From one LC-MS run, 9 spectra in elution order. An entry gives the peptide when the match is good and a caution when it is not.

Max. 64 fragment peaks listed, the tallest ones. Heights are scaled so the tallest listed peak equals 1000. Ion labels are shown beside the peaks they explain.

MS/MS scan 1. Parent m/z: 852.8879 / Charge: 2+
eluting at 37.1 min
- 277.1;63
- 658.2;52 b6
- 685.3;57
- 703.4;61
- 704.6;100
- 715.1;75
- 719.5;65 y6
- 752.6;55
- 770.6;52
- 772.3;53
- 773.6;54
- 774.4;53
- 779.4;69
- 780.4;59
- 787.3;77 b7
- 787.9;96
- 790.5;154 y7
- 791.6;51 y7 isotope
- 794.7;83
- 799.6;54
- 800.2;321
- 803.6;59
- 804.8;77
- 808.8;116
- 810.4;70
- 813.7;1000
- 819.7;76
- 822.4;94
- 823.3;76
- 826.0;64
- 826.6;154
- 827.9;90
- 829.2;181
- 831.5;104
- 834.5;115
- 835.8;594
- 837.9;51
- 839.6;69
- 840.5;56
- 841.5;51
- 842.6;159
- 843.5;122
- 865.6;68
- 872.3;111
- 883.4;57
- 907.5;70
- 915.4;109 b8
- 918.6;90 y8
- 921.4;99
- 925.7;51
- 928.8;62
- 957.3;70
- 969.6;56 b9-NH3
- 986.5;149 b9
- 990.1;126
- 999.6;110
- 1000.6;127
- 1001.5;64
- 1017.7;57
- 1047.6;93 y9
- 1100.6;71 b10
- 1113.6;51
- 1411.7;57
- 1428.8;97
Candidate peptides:
#1 QAEEAEEQANTQ[Deamidated]LSR (0.50)
#2 QAEEAEEQAN[Deamidated]TQLSR (0.15)

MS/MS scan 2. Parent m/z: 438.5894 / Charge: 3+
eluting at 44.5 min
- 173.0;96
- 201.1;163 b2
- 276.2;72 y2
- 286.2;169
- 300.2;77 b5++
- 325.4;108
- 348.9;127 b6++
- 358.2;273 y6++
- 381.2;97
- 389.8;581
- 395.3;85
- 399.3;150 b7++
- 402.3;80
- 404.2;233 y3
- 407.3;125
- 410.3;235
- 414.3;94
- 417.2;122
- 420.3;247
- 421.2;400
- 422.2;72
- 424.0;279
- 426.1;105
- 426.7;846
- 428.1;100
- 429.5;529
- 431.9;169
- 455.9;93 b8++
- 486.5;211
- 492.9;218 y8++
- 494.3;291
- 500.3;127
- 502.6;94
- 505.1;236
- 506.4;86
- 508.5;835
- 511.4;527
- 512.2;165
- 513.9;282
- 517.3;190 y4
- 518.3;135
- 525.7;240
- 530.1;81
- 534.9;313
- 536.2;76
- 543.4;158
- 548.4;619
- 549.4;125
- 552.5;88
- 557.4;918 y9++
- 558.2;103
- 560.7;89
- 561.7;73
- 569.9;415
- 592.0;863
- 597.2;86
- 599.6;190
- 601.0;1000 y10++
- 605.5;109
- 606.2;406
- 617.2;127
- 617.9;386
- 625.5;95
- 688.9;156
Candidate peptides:
#1 LSERIPTLQTR (0.99)
Elemental formula: C56H100N18O18 | Bonds covered: 8 of 10 | Species: Mus musculus

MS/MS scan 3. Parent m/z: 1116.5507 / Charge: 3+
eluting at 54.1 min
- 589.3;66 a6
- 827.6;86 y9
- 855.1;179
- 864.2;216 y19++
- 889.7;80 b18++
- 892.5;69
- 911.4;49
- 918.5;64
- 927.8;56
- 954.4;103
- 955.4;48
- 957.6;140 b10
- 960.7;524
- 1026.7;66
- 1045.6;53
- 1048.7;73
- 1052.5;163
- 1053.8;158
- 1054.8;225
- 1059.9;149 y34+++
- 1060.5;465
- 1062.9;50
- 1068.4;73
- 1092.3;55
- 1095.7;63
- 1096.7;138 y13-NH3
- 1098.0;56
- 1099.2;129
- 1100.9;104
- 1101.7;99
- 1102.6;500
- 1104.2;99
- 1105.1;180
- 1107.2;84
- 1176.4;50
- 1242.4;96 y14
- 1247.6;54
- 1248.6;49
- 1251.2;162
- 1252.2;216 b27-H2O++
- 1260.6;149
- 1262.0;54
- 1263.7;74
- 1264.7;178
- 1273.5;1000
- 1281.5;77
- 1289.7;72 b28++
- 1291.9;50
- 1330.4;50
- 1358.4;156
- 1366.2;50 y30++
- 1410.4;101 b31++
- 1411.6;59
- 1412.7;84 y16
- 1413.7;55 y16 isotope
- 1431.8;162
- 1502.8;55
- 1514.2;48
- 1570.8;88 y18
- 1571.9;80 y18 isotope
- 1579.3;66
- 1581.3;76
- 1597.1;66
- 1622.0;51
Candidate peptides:
#1 GLP[Oxidation]GEFGLP[Oxidation]GPAGPRGERGTP[Oxidation]GESGAAGPSGPIGSR (0.30)

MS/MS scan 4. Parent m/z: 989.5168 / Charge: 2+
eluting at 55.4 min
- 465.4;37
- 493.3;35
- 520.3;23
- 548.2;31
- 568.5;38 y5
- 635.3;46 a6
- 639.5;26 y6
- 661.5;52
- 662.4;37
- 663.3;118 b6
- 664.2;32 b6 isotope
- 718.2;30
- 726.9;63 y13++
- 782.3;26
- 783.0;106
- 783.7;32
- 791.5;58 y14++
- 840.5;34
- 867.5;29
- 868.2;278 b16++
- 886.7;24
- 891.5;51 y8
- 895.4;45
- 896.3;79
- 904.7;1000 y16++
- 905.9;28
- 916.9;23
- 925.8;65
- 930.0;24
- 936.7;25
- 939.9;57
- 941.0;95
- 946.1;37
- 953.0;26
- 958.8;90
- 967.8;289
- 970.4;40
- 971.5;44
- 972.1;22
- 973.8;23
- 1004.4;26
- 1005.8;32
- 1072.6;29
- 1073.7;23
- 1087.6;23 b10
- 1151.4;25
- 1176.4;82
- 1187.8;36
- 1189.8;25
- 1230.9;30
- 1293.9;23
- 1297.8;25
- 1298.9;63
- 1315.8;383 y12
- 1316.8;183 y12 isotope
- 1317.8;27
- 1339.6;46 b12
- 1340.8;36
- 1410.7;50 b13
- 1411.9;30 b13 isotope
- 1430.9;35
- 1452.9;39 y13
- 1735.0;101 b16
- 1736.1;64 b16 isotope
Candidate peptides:
#1 VAPEEHPTLLTEAPLNPK with a sodium ion in place of a proton (+21.982 Da) (unlocalised) (0.90)

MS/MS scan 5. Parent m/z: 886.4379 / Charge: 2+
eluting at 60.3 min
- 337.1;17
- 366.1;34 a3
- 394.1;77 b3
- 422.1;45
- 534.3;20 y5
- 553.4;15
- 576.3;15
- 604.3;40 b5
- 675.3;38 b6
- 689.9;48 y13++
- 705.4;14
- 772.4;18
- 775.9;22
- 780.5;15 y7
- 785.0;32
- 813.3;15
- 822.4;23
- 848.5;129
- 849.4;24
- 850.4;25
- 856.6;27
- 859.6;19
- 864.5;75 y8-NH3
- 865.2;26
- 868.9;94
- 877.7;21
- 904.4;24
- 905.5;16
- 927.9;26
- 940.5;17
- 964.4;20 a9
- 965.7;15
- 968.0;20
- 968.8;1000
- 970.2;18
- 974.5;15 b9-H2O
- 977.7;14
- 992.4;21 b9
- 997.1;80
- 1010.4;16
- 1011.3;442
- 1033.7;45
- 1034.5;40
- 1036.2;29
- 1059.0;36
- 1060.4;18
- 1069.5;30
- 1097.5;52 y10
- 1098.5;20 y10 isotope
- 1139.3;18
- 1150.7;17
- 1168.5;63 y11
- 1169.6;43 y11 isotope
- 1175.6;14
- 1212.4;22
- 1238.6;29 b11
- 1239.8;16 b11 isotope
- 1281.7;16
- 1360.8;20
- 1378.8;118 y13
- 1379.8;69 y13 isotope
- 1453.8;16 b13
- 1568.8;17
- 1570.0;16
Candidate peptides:
#1 C[Pyro-carbamidomethyl]LHPLASETFVSKDGK (0.70)

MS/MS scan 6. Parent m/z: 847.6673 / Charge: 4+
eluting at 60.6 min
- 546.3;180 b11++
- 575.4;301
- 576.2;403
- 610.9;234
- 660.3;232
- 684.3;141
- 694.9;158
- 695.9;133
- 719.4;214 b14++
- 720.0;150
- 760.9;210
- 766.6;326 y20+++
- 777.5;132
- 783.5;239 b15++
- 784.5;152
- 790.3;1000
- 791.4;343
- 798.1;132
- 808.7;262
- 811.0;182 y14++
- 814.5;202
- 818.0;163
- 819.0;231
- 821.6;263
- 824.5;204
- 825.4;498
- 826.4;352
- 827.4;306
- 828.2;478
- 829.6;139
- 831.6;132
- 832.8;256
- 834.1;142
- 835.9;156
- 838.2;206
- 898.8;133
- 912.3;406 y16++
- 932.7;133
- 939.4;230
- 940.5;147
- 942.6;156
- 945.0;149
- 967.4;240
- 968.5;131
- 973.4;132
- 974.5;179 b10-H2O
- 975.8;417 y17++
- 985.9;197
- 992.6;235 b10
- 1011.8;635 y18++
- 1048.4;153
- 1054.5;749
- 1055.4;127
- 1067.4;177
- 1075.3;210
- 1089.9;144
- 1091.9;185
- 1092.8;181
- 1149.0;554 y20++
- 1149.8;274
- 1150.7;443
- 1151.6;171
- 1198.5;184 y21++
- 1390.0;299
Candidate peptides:
#1 RLLGPQNAAAVFQAQN[Deamidated]SDVQDSPQHNPEQAR (0.40)
#2 RLLGPQNAAAVFQAQNSDVQDSPQHN[Deamidated]PEQAR (0.10)
#3 RLLGPQNAAAVFQAQNSDVQ[Deamidated]DSPQHNPEQAR (0.10)
#4 RLLGPQNAAAVFQAQNSDVQDSPQ[Deamidated]HNPEQAR (0.05)

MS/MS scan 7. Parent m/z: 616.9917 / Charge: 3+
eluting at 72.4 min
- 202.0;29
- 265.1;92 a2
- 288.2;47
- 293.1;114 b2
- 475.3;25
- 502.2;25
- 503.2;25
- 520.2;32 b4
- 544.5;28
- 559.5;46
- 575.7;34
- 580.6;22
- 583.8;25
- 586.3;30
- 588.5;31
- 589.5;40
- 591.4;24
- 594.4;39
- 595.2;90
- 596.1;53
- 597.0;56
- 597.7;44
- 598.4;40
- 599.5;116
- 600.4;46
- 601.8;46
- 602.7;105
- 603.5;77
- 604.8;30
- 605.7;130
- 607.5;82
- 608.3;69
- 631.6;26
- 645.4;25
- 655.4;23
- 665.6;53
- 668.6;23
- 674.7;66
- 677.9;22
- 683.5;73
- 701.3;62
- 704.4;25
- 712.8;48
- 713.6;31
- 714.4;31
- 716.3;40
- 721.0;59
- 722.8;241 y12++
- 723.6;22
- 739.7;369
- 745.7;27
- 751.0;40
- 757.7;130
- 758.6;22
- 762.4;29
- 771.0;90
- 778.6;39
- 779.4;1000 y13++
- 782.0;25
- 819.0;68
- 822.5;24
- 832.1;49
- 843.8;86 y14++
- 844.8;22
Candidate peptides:
#1 YEINVLYN[Deamidated]RISHAQK (0.30)
#2 YEINVLYNR[Deamidated]ISHAQK (0.10)

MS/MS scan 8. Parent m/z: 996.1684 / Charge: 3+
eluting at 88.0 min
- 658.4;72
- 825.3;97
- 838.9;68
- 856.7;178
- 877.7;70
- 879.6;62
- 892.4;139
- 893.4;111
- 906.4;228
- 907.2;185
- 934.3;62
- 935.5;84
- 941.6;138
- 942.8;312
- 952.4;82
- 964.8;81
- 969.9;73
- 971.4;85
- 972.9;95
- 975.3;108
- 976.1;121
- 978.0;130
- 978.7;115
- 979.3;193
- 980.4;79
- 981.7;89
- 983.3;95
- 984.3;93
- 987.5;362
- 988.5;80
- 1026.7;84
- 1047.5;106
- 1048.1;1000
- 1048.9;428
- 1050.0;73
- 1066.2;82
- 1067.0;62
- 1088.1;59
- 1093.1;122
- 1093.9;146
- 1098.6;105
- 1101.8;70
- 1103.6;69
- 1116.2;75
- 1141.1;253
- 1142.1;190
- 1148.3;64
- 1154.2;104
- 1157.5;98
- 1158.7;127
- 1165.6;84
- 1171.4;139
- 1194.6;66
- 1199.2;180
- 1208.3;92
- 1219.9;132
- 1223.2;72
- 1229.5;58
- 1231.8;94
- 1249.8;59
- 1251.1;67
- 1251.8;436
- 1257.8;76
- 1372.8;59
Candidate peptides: no reliable match

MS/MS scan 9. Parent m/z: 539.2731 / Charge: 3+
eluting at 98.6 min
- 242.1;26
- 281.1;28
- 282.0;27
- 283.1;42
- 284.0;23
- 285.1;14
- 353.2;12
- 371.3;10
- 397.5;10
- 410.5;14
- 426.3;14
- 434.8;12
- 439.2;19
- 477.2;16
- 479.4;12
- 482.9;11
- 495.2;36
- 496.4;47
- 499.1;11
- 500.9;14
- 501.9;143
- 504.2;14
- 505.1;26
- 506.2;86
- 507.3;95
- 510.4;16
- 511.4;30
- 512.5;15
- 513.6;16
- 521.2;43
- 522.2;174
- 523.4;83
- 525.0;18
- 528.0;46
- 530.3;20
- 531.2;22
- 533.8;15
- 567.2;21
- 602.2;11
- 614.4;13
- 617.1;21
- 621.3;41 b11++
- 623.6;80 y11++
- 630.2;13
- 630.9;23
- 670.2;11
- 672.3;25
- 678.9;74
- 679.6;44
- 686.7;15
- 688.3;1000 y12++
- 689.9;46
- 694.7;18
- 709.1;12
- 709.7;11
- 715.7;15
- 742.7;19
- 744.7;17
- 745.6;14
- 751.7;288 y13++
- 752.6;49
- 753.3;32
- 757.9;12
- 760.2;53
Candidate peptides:
#1 LQELQ[Deamidated]EAADELDLK (0.85)
Elemental formula: C69H114N16O28 | Bonds covered: 4 of 13 | Species: Mus musculus

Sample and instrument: The analysed material came from Mus musculus. Proteomic study of mouse soleus muscle under altered gravity (spaceflight, hypergravity and hindlimb unloading) to find gravity-responsive proteins linked to muscle and bone loss. Muscles from male C57BL/6J mice were analysed against matched controls, and soluble and insoluble protein fractions appear to have been measured separately. Experimental condition: strain: C57BL/6J; material: soleus muscle; treatment: hypergravity. Digestion: trypsin. For these measurements the instrument was LTQ Orbitrap Elite. Low-resolution MS/MS; allow 0.5 m/z on fragment masses.